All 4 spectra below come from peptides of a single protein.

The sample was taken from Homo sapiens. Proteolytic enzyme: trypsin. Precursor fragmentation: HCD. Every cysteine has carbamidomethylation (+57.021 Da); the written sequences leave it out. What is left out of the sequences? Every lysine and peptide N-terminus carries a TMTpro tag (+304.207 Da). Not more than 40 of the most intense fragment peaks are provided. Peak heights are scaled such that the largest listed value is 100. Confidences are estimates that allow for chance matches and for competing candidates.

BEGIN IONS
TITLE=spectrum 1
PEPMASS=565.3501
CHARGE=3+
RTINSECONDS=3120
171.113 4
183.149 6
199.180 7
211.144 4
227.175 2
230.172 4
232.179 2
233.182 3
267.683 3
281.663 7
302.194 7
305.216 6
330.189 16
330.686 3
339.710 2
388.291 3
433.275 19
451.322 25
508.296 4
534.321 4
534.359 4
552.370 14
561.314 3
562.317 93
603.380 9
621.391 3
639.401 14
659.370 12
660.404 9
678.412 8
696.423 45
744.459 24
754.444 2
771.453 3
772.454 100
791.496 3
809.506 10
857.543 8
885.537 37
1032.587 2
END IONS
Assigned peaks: 171.113 = int. IG | 183.149 = int. PL-CO | 199.180 = int. LL-CO | 211.144 = int. PL | 227.175 = int. LL | 267.683 = y(2)-H2O 2+ | 305.216 = whole tag | 339.710 = y(4)-H2O 2+ | 433.275 = b(1) | 451.322 = y(1) | 534.321 = a(2) | 534.359 = y(2)-H2O | 552.370 = y(2) | 562.317 = b(2) | 621.391 = y(3)-H2O | 639.401 = y(3) | 659.370 = b(3) | 678.412 = y(4)-H2O | 696.423 = y(4) | 744.459 = a(4) | 754.444 = b(4)-H2O | 772.454 = b(4) | 791.496 = y(5)-H2O | 809.506 = y(5) | 857.543 = a(5) | 885.537 = b(5)
Rank 1: QEPLLIGSTK (0.99)

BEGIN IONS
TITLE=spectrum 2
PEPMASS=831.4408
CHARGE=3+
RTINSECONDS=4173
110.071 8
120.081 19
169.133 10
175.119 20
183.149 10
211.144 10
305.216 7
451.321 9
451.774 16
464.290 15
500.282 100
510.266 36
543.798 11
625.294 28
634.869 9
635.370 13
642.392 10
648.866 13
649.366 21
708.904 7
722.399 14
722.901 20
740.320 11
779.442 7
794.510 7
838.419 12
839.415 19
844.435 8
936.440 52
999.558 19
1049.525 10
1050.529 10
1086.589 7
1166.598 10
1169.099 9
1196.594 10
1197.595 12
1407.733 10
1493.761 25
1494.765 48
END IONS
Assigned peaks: 120.081 = imm(F) | 175.119 = y(1) | 183.149 = int. PI-CO | 211.144 = int. PI | 305.216 = whole tag | 500.282 = b(6) 2+ | 510.266 = y(4) | 543.798 = b(7) 2+ | 625.294 = y(5) | 642.392 = b(3)-NH3 | 648.866 = b(9) 2+ | 649.366 = b(9) 2+ iso1 | 722.399 = b(10) 2+ | 722.901 = b(10) 2+ iso1 | 740.320 = y(6) | 936.440 = y(8) | 999.558 = b(6) | 1049.525 = y(9) | 1050.529 = y(9) iso1 | 1086.589 = b(7) | 1196.594 = y(10) | 1197.595 = y(10) iso1 | 1493.761 = y(13)
Rank 1: RPTPQDSPIFLPVDDTSFR (0.99)

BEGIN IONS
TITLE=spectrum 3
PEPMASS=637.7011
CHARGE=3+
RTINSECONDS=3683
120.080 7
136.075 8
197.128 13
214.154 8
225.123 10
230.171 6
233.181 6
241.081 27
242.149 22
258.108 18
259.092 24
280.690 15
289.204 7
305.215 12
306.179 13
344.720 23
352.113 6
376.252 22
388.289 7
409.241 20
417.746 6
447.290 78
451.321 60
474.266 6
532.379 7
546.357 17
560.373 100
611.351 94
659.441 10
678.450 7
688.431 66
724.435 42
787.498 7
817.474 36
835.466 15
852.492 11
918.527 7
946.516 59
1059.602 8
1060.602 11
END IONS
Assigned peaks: 214.154 = int. LQ-CO | 241.081 = int. EE-H2O | 242.149 = int. LQ | 258.108 = int. QE | 259.092 = int. EE | 305.215 = whole tag | 306.179 = y(2) 2+ | 376.252 = b(1) | 447.290 = b(2) | 451.321 = y(1) | 532.379 = a(3) | 560.373 = b(3) | 611.351 = y(2) | 688.431 = b(4) | 724.435 = y(3) | 817.474 = b(5) | 835.466 = y(4)-NH3 | 852.492 = y(4) | 918.527 = a(6) | 946.516 = b(6) | 1059.602 = b(7) | 1060.602 = b(7) iso1
Rank 1: AALQEELQLCK (0.99)

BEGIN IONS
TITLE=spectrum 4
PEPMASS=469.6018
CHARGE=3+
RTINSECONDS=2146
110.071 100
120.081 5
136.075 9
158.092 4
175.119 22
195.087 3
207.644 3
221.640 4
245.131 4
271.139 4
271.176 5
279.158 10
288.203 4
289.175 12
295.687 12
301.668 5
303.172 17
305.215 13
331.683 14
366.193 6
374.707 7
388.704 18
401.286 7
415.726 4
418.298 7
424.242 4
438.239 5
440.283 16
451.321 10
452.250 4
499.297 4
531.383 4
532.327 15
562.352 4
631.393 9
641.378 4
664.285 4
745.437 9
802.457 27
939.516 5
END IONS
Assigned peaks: 110.071 = imm(H) | 136.075 = imm(Y) | 158.092 = y(1)-NH3 | 175.119 = y(1) | 195.087 = int. HG | 245.131 = int. ML | 271.139 = int. GNV | 271.176 = y(2)-NH3 | 288.203 = y(2) | 303.172 = b(2) 2+ | 305.215 = whole tag | 331.683 = b(3) 2+ | 388.704 = b(4) 2+ | 401.286 = y(3) | 438.239 = b(5) 2+ | 440.283 = a(1) | 532.327 = y(4) | 631.393 = y(5) | 745.437 = y(6) | 802.457 = y(7) | 939.516 = y(8)
Rank 1: YHGNVMLLR (0.99)

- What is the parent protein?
  Fatty acid synthase (FASN, P49327).